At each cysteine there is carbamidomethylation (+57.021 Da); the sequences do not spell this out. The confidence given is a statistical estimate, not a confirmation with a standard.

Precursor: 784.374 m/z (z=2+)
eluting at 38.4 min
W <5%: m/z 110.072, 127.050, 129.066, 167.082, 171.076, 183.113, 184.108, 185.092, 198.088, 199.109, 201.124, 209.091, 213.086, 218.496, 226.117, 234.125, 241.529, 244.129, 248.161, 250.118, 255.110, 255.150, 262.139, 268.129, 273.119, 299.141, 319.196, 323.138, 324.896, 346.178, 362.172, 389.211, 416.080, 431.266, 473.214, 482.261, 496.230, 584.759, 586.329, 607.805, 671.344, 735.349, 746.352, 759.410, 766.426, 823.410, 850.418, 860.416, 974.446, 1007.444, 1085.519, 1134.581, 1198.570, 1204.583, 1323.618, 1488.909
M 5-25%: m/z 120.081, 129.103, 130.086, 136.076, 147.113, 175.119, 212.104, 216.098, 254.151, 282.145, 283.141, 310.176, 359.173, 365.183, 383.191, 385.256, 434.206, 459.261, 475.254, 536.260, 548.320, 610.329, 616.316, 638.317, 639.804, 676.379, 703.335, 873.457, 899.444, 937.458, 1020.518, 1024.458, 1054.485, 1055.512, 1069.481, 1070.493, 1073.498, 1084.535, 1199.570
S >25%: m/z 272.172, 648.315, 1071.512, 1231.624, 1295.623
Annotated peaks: y1 at 175.119, y2 at 272.172, y3 at 385.256, y4 at 548.320, y5 at 676.379, y6 at 823.410, y7 at 937.458, y8 at 1084.535, y9 at 1198.570, y10 at 1295.623, y10++ at 648.315, b3 at 273.119, y7-CH4SO at 873.457, y10-CH4SO at 1231.624, y10-CH4SO++ at 616.316, y10-NH3++ at 639.804, b2-H2O at 127.050, b3-H2O at 255.110, int. PNF at 359.173, int. PNFN at 473.214, imm F at 120.081, imm Y at 136.076
ID: GSQPNFNM[Oxidation]QYIPR (prob. 0.99)
Mods: oxidation on M8; Chemical formula: C68H102N20O21S; Calculated monoisotopic mass: 1566.7249 Da; Bond coverage: 10 of 12; Source protein: Cytoplasmic tyrosine-protein kinase BMX (BMX, P51813); Residues the ladder does not order: G1-Q3

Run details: Source organism: Homo sapiens. For these spectra the fragmentation method was HCD.